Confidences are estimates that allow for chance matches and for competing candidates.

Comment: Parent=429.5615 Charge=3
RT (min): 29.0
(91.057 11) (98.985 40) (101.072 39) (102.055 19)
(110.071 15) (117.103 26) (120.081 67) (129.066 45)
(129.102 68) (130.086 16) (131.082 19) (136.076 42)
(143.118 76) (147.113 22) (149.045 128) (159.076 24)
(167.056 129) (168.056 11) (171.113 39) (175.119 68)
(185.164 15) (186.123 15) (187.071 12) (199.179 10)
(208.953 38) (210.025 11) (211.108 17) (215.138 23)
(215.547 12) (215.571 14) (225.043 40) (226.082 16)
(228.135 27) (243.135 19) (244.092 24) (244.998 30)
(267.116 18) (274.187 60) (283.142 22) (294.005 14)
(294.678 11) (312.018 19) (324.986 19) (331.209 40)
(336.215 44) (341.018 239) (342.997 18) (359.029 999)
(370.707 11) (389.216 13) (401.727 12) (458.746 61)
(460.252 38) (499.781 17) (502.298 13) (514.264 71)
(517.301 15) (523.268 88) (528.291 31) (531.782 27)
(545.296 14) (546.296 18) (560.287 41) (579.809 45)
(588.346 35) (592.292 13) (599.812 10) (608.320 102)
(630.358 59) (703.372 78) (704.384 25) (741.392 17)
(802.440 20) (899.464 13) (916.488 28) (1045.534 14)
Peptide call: AGLENVDKEGVR
Match confidence: 99%
Mods: none
Chemical formula: C53H91N17O20
Calculated mass: 1285.6626 Da
Explained intensity: 25%
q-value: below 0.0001
Observed mass: 1285.663 Da
Order not shown by the fragments: none
Labelled peaks: 608.320 y11^2+ | 523.268 y9^2+ | 703.372 y6 | 514.264 y9-H2O^2+ | 175.119 y1 | 458.746 y8^2+ | 274.187 y2 | 579.809 y10^2+ | 129.066 b2 | 331.209 y3 | 101.072 a2 | 460.252 y4 | 588.346 y5 | 916.488 y8 | 802.440 y7 | 102.055 Imm-E | 1045.534 y9 | 899.464 y8-NH3 | 401.727 y7^2+ | 294.678 y5^2+ | 599.812 y11-NH3^2+

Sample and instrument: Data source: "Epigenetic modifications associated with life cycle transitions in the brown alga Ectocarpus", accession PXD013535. Sample origin: Ectocarpus siliculosus. Conditions of this sample: strain: Ec32; material: histones from isolated nuclei; extract: acid-extracted histones, SDS-PAGE gel band, protease digest. Digestion was done with trypsin. Run on Q Exactive HF-X, fragmented with HCD.